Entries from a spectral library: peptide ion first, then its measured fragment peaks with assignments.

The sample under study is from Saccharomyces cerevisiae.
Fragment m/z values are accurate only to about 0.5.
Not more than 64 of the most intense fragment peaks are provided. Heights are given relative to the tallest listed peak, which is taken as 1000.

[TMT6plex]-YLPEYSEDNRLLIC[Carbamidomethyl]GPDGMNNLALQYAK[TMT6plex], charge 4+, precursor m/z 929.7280
* 376.18: 152 [y1]
* 447.26: 221 [y2]
* 610.32: 314 [y3]
* 611.35: 68 [y3+i]
* 627.54: 86
* 679.32: 80
* 715.44: 62
* 729.42: 122
* 732.47: 130 [b4]
* 738.32: 184 [y4]
* 739.45: 81 [y4+i]
* 749.26: 77
* 805.26: 56 [b11^2]
* 806.14: 56
* 842.49: 64
* 847.19: 66
* 851.46: 133 [y5]
* 852.56: 80 [y5+i]
* 853.97: 63
* 862.16: 359 [b12^2]
* 875.55: 45
* 876.52: 63
* 880.55: 60
* 894.58: 70
* 899.44: 51
* 904.43: 110 [y6-H2O]
* 906.86: 80
* 908.52: 52
* 909.68: 59
* 912.02: 141
* 914.16: 43
* 915.42: 55
* 918.86: 395 [b13^2]
* 920.98: 96
* 922.55: 65 [y6]
* 942.04: 45
* 950.19: 123
* 954.82: 66
* 956.03: 231
* 993.91: 170
* 998.66: 333 [b14^2]
* 1012.93: 53
* 1026.63: 59
* 1028.21: 48
* 1030.58: 103
* 1036.03: 74
* 1036.72: 51
* 1037.55: 121
* 1085.02: 114
* 1090.93: 1000
* 1114.48: 196
* 1127.68: 152
* 1130.68: 87
* 1133.61: 50
* 1186.73: 92
* 1187.60: 116
* 1227.69: 74
* 1397.58: 52 [b22^2]
* 1398.45: 75
* 1433.42: 149 [b23^2]
* 1434.45: 56
* 1490.31: 99
* 1701.93: 65
* 1703.90: 60 [y14-NH3]
Conf.: confident

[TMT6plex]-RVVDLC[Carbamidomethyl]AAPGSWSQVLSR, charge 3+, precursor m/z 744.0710
* 350.33: 128 [b4^2]
* 376.18: 31
* 441.40: 39
* 472.83: 60
* 486.66: 84 [b6^2]
* 487.35: 64
* 506.95: 54
* 508.13: 48
* 508.94: 31
* 522.68: 275 [b7^2]
* 543.96: 79
* 550.08: 45
* 556.65: 36
* 558.47: 1000
* 588.36: 27
* 594.50: 37
* 602.31: 27 [y5]
* 635.13: 38
* 636.65: 47
* 663.99: 32
* 672.09: 33
* 676.83: 54
* 678.29: 43
* 679.05: 50
* 687.74: 36
* 689.37: 74 [y6]
* 690.30: 37 [y6+i]
* 694.81: 26
* 699.40: 42 [b4]
* 700.55: 35
* 706.42: 34
* 714.98: 35
* 722.51: 33
* 723.98: 70
* 726.72: 65
* 729.20: 40
* 730.28: 29
* 732.19: 54
* 733.10: 33
* 733.78: 44
* 735.56: 100
* 790.18: 28
* 796.06: 28
* 809.01: 31
* 821.92: 27
* 875.37: 36 [y7]
* 876.30: 28
* 879.55: 35
* 902.07: 37
* 902.75: 37
* 928.07: 27
* 929.11: 34
* 939.69: 30
* 962.41: 26 [y8]
* 1019.46: 44 [y9]
* 1020.51: 36 [y9+i]
* 1028.64: 34
* 1037.09: 35
* 1038.12: 36
* 1043.55: 27 [b7]
* 1114.59: 127 [b8]
* 1115.51: 74 [b8+i]
* 1116.53: 259 [y10]
* 1117.69: 217 [y10+i]
Conf.: confident

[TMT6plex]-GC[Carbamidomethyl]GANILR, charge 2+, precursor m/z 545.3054
* 158.08: 25 [y1-NH3]
* 175.15: 282 [y1]
* 230.20: 123
* 248.28: 29
* 259.24: 24 [a1]
* 271.10: 124 [y2-NH3]
* 287.19: 63 [b1]
* 288.13: 104 [y2]
* 345.15: 53
* 376.32: 51
* 379.38: 68
* 384.29: 40 [y3-NH3]
* 387.55: 58
* 401.61: 228
* 419.20: 47 [a2]
* 447.17: 91 [b2]
* 459.46: 26
* 489.42: 42
* 490.73: 25
* 493.15: 49
* 498.34: 70 [y4-NH3]
* 499.75: 129
* 504.22: 148 [b3]
* 507.03: 87
* 510.92: 37
* 515.21: 46
* 520.40: 106
* 522.34: 39
* 524.01: 134
* 526.57: 85
* 528.18: 74
* 529.71: 29
* 530.53: 24
* 532.08: 48
* 535.79: 24
* 536.52: 506 [p-H2O^2]
* 558.28: 119
* 575.27: 121 [b4]
* 586.35: 37 [y5]
* 592.58: 74
* 602.16: 94
* 621.34: 65
* 643.28: 135 [y6]
* 644.58: 111
* 675.70: 29
* 688.17: 79
* 689.29: 739 [b5]
* 690.19: 68 [b5+i]
* 703.40: 28
* 711.46: 73
* 738.80: 94
* 774.37: 99 [a6]
* 780.01: 57
* 789.33: 45
* 802.53: 1000 [b6]
* 860.51: 213
* 887.46: 57 [a7]
* 915.53: 743 [b7]
* 917.52: 24
* 931.39: 159
* 932.48: 568
* 933.46: 206
* 934.43: 276
* 935.51: 351
Conf.: confident